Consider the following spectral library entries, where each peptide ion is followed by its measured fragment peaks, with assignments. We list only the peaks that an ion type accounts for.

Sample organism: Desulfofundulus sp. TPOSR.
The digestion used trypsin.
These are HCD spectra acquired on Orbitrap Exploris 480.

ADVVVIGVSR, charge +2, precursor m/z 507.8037
159.0773,5 "a2";
171.1147,4 "internal IG";
171.1497,12 "internal VV-CO";
175.1213,14 "y1";
185.1649,8 "internal VI-CO";
187.0725,12 "b2";
187.1086,5 "internal VS";
199.1447,10 "internal VV";
213.1611,5 "internal VI";
245.1273,4 "y2-NH3";
258.1470,5 "a3";
262.1514,4 "y2";
286.1407,56 "b3";
314.1750,4 "internal DVV";
357.2155,11 "a4";
361.2222,6 "y3";
385.2094,29 "b4";
418.2424,48 "y4";
484.2777,8 "b5";
531.3268,73 "y5";
630.3959,100 "y6";
729.4641,59 "y7";
828.5372,10 "y8"
ID confidence: confident, 99%

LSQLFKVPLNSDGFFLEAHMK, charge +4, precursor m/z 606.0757
101.0714,22 "immonium Q";
102.0557,4 "immonium E";
110.0721,8 "immonium H";
120.0812,100 "immonium F";
129.1028,30 "y1-H2O";
147.1137,5 "y1";
173.1295,17 "a2";
183.1497,10 "internal PL-CO";
197.1298,6 "internal VP";
201.1248,11 "b2";
211.1455,6 "internal PL";
216.0983,16 "internal SQ";
276.1716,9 "internal FK";
278.1555,7 "y2";
311.1729,10 "b3-H2O";
325.1897,6 "internal PLN";
329.1829,13 "b3";
338.1472,5 "internal EAH";
364.6944,5 "y6++";
375.2412,7 "internal FKV";
415.2153,12 "y3";
438.2287,9 "y7++";
442.2690,7 "b4";
486.2496,20 "y4";
488.3284,12 "internal LFKV";
540.2844,4 "y9++";
584.2702,5 "internal PLNSDG";
589.3309,4 "b5";
597.2886,6 "y5-H2O";
615.2919,39 "y5";
698.3291,7 "y12++";
700.3873,4 "b13++";
728.3788,43 "y6";
794.8887,5 "y14-NH3++";
803.3937,24 "y14++";
816.5046,12 "b7";
852.9316,6 "y15++";
875.4484,38 "y7";
1022.5235,5 "y8";
1079.5519,12 "y9";
1194.5781,8 "y10";
1281.6039,8 "y11";
1395.6517,6 "y12";
1605.7906,5 "y14"
ID confidence: confident, 99%